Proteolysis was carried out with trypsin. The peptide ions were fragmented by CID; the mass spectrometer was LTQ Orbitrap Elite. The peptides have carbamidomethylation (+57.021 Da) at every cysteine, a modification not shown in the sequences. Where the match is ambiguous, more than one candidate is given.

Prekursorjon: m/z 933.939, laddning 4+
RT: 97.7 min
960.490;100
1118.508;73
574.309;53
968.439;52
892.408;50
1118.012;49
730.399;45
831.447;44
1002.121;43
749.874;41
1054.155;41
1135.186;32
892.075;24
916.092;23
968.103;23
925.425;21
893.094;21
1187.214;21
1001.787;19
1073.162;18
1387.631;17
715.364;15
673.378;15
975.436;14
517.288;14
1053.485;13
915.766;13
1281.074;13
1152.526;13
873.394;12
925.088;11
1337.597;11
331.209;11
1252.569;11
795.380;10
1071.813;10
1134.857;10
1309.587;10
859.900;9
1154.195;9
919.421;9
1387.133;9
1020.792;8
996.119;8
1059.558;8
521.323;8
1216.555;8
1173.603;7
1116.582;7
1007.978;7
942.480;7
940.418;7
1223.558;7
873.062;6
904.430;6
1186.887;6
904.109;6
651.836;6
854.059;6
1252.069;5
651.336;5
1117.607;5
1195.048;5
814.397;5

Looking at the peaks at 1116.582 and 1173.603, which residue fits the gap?
A gap of 57.021 fits glycine (G), residue mass 57.021.

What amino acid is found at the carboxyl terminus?
R = arginine.

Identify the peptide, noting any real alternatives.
{"APPRVPPPSWSEQCECAREPGGGGGGVETGVGWGVR": "99%"}

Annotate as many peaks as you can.
y3 (331.209), y4 (517.288), b5 (521.323), y5 (574.309), b12^2+ (651.336), b12^2+ isotope (651.836), y6 (673.378), b13^2+ (715.364), y7 (730.399), y17^2+ (749.874), b14^2+ (795.380), y18^2+ (814.397), y8 (831.447), b24^3+ (854.059), b15^2+ (859.900), b25^3+ (873.062), b25^3+ isotope (873.394), b26^3+ (892.075), b26^3+ isotope (892.408), b27^3+ (925.088), b27^3+ isotope (925.425), y9-18 (942.480), y9 (960.490), b28^3+ (968.103), b28^3+ isotope (968.439), b17^2+ (975.436), b29^3+ (1001.787), b29^3+ isotope (1002.121), y21^2+ (1007.978), b30^3+ (1020.792), b18^2+ (1053.485), y10 (1059.558), y11 (1116.582), b19^2+ (1118.012), b19^2+ isotope (1118.508), b33^3+ (1134.857), b33^3+ isotope (1135.186), y23^2+ (1152.526), y12 (1173.603), b35^3+ (1186.887), b35^3+ isotope (1187.214), b21^2+ (1195.048), y24^2+ (1216.555), b22^2+ (1223.558), b23^2+ (1252.069), b23^2+ isotope (1252.569), y25^2+ (1281.074), b26^2+ (1337.597), b27^2+ (1387.133), b27^2+ isotope (1387.631)

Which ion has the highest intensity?
Peak m/z 960.490 -> y9: the last 9 residues (ETGVGWGVR), charge 1+.